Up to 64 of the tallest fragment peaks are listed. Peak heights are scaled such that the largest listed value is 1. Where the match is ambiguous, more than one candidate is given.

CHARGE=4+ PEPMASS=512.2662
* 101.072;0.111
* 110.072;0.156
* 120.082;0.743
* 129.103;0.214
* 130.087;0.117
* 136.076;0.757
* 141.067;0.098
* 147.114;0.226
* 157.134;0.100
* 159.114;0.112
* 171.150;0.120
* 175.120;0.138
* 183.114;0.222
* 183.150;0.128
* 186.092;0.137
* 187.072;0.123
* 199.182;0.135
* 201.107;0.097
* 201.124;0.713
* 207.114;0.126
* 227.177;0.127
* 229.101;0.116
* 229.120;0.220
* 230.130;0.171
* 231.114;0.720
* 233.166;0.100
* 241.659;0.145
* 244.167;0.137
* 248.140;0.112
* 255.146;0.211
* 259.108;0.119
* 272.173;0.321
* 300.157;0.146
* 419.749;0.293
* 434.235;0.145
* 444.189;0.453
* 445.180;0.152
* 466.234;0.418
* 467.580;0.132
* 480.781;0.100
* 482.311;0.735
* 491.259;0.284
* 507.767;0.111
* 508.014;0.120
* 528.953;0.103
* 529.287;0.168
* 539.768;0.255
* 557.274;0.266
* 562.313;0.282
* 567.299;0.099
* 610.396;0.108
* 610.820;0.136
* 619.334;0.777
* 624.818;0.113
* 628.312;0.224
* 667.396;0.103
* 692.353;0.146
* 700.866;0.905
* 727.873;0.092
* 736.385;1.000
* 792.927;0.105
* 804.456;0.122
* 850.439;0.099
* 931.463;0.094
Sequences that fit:
  QFADIAYNYRHGQPIPR, very high, 99%
Modified residues: none
Molecular formula: C93H136N28O25
Calculated monoisotopic mass: 2045.0231 Da
Precursor mass error: +6.1 ppm
Matched intensity: 69%
Bonds covered: 12 of 16
Taxon: Homo sapiens
Observed mass: 2045.036 Da
Assigned peaks: 175.120 y1 | 272.173 y2 | 482.311 y4 | 241.659 y4²⁺ | 667.396 y6 | 804.456 y7 | 480.781 y8²⁺ | 562.313 y9²⁺ | 619.334 y10²⁺ | 700.866 y11²⁺ | 467.580 y11³⁺ | 736.385 y12²⁺ | 491.259 y12³⁺ | 792.927 y13²⁺ | 528.953 y13³⁺ | 850.439 y14²⁺ | 567.299 y14³⁺ | 255.146 y2-NH3 | 610.820 y10-NH3²⁺ | 692.353 y11-NH3²⁺ | 727.873 y12-NH3²⁺ | 259.108 b2-NH3 | 444.189 b4-H2O | 557.274 b5-H2O | 628.312 b6-H2O | 101.072 a1 | 248.140 a2 | 507.767 p-H2O⁴⁺ | 508.014 p-NH3⁴⁺ | 187.072 internal AD | 201.124 internal DI-CO | 229.120 internal DI | 300.157 internal ADI | 110.072 imm. H | 120.082 imm. F | 136.076 imm. Y | 529.287 y13³⁺ 13C

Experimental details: The sample derives from Homo sapiens. Sample conditions: method: Q Exactive, LC-MS/MS. Proteolytic enzyme: trypsin. Peptides were fragmented with HCD.